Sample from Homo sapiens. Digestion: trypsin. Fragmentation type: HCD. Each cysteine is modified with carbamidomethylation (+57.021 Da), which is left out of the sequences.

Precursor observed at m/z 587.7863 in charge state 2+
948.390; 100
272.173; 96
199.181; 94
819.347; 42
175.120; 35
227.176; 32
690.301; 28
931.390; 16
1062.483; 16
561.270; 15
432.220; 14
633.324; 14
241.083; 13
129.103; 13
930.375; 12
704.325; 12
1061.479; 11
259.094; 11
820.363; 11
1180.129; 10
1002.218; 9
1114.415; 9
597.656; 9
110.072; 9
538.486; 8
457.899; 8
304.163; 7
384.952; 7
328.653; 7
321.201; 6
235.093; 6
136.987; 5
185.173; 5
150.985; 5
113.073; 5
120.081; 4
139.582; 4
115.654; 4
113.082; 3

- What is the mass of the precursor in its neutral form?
  Applying (m/z − 1.00728) × 2 yields 1173.558 Da.

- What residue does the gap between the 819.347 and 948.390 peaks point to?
  Peak-to-peak difference 129.043; matches glutamine (Q) with deamidation, residue mass 129.043.

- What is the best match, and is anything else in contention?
  LLQ(deam)EEEQER
Certainty: 0.99

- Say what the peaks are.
  y7	948.390
a2	199.181
y6	819.347
y1	175.120
b2	227.176
y5	690.301
y4	561.270
y3	432.220
int Q(deam)E-H2O	241.083
y7-H2O	930.375
y8	1061.479
int Q(deam)E	259.094
y2	304.163

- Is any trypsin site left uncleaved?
  There are none.

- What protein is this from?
  Insulin receptor substrate 4 (IRS4, O14654), residues 1074 to 1082.

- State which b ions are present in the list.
  b2.

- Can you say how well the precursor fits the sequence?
  By calculation the m/z is 587.7829, which means an error of +5.7 ppm.